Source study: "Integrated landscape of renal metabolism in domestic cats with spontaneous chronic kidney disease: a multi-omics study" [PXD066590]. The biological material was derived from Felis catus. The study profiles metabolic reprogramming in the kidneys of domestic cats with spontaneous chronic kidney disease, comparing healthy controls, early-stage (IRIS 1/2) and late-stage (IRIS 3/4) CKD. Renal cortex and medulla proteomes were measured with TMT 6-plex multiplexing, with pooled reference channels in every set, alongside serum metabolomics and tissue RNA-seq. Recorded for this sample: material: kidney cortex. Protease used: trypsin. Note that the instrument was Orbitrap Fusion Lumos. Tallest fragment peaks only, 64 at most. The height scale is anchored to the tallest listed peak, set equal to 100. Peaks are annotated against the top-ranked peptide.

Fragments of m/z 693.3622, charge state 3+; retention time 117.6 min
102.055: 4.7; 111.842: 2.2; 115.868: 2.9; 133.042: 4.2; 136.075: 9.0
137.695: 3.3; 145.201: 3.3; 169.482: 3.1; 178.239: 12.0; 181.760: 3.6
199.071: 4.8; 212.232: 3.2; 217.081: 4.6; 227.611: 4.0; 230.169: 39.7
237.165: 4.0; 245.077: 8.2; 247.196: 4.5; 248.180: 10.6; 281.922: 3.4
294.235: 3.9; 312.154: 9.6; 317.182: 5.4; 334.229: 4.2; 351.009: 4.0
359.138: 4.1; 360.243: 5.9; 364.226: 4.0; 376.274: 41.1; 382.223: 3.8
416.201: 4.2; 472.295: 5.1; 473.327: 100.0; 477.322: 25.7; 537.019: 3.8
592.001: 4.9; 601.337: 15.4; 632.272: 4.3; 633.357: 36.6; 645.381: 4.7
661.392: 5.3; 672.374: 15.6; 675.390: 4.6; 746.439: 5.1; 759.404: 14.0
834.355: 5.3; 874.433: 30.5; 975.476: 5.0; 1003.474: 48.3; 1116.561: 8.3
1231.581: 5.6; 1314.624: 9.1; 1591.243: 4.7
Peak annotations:
  376.274 y1
  473.327 y2
  237.165 y2++
  633.357 y3
  317.182 y3++
  746.439 y4
  472.295 b2
  601.337 b3
  672.374 b4
  759.404 b5
  874.433 b6
  1003.474 b7
  1116.561 b8
  1231.581 b9
  1314.624 b10-H2O
  975.476 a7
  199.071 internal DT-H2O
  217.081 internal DT
  245.077 internal DE
  102.055 immonium E
  133.042 immonium C(cam)
  230.169 tag ion
Likeliest peptide: (+229.16)-ELEASDELDTIC(+57.02)PK(+229.16)
How sure: confident
Modified residues: a TMT 6/10/11-plex tag on the N-terminus, carbamidomethylation on C12 and a TMT 6/10/11-plex tag on K14; Calculated monoisotopic mass: 2077.0655 Da; Precursor error: -0.3 ppm; Explained intensity: 71%; Bond coverage: 12 of 13; Source protein: Thioredoxin domain-containing protein (GLRX3, A0ABI7X5S0); Order not shown by the fragments: E1-L2